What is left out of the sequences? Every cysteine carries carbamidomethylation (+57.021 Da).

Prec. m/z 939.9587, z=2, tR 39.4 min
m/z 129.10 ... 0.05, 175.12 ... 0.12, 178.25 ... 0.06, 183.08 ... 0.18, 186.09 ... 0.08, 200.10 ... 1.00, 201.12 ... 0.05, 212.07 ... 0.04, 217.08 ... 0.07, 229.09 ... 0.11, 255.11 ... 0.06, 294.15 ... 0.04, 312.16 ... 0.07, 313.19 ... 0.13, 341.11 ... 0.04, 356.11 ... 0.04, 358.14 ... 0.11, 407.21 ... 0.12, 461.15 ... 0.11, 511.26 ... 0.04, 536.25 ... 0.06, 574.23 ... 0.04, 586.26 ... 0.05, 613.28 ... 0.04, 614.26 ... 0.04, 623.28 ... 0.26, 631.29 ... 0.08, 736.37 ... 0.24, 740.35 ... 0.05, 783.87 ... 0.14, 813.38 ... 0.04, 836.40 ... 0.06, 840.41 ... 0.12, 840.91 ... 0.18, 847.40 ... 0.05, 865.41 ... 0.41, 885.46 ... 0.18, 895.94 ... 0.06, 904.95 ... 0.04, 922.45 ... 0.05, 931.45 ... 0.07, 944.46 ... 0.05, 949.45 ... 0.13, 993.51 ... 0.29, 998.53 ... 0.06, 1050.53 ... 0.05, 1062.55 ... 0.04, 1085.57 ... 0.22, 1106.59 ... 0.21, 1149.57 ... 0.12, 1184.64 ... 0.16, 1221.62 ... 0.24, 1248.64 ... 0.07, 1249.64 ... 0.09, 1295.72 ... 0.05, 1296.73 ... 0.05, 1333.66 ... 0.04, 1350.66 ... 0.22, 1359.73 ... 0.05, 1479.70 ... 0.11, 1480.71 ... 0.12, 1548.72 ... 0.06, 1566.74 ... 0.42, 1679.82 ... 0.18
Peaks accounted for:
- y1, 175.12
- y3, 407.21
- y4, 536.25
- y5, 623.28
- y6, 736.37
- y7, 865.41
- y8, 993.51
- y9, 1106.59
- y10, 1221.62
- y11, 1350.66
- y12, 1479.70
- y12++, 740.35
- y13, 1566.74
- y13++, 783.87
- y14, 1679.82
- y14++, 840.41
- b2, 200.10
- b3, 313.19
- y7-H2O, 847.40
- y13-H2O, 1548.72
- y15-NH3++, 895.94
- b2-NH3, 183.08
- b5-H2O, 511.26
- precursor-NH3++, 931.45
- internal IS, 201.12
- internal SE, 217.08
- internal SEED, 461.15
- y14++ iso1, 840.91
- y12 iso1, 1480.71
Call: AQISEEDLKELSETMR, probability 0.99
Modifications: none
Formula: C77H131N21O31S
Calculated mass: 1877.9041 Da
Share of listed intensity explained: 68%
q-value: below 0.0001
Protein match: Cysteine--tRNA ligase (cysS, A0A2D3LIE1)
Protein positions: 406-421
Measured neutral mass: 1877.903 Da
Residues whose order the peaks leave open: A1-Q2, T14-M15
Probably co-isolated: NASMNIVSIGQGGLGM(ox)GTR (2+, m/z 939.96): b2 186.09, b6 631.29, y10 949.45, y12 1149.57, y13 1248.64

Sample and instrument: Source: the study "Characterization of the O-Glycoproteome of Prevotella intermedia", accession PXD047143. Sample organism: Prevotella intermedia ATCC 25611 = DSM 20706. Recorded for this sample: strain: ATCC 25611. The digesting enzyme was trypsin. Source instrument: Orbitrap Fusion Lumos.